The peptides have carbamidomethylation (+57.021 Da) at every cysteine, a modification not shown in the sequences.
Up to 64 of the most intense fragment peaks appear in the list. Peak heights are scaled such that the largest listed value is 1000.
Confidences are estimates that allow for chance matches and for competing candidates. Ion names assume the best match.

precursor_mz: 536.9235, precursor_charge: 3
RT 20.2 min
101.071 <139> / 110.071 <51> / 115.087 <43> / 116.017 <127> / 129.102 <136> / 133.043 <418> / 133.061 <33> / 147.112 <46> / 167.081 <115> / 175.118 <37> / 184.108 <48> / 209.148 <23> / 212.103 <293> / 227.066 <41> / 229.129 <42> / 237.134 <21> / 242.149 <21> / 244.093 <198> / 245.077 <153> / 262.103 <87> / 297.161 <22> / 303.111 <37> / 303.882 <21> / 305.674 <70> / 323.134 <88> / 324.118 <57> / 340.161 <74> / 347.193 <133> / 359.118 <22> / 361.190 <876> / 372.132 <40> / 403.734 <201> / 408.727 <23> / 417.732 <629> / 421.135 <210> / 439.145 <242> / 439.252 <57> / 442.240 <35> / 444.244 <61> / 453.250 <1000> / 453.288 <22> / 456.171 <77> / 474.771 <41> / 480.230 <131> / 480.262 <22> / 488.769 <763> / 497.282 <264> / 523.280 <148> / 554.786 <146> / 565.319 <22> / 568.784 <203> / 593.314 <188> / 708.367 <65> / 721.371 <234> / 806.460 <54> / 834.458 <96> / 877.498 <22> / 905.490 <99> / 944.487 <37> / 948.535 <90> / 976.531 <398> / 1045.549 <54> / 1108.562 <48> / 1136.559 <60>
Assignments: y2 +QD = 262.103 | b4 = 480.230 | b5 +L = 593.314 | b5^2 = 297.161 | b6 +Q = 721.371 | b6^2 = 361.190 | b7 +I = 834.458 | b7^2 = 417.732 | b8 +A = 905.490 | b8^2 = 453.250 | b9 +A = 976.531 | b9^2 = 488.769 | b10 +C = 1136.559 | b10^2 = 568.784 | y2-H2O = 244.093 | y2-NH3 = 245.077 | y3-NH3 = 359.118 | y4-NH3 = 456.171 | b7-H2O^2 = 408.727 | b8-H2O^2 = 444.244 | a5 = 565.319 | a7 = 806.460 | a8 = 877.498 | a9 = 948.535 | a10 = 1108.562 | internal PN-CO = 184.108 | internal PN = 212.103 | internal LQ = 242.149 | internal AAC = 303.111 | internal PNQ = 340.161 | internal CPN = 372.132 | imm Q = 101.071 | imm H = 110.071 | imm C(cam) = 133.043
Rank 1: ERGHLQIAACPNQD
Probability: 99%
Alternative assignments: -
PTMs: only the fixed ones
Calculated mass: 1607.7474 Da
Matched intensity: 72%
Backbone bonds with an ion: 8 of 13
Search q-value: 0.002
Protein: Superoxide dismutase [Mn], mitochondrial (SOD2, P04179)
Position in protein: 155-168
Precursor neutral mass: 1607.749 Da

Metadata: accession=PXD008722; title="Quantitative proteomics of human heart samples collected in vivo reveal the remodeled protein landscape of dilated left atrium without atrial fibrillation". Species: Homo sapiens. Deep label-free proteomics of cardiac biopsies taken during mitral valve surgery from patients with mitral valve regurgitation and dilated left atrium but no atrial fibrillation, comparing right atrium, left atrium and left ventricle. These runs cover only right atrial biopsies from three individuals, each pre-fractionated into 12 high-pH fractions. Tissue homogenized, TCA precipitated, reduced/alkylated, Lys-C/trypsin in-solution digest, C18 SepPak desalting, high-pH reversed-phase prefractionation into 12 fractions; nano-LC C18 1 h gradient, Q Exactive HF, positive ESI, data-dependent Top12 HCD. Digestion protease: trypsin. Peptides were fragmented with HCD.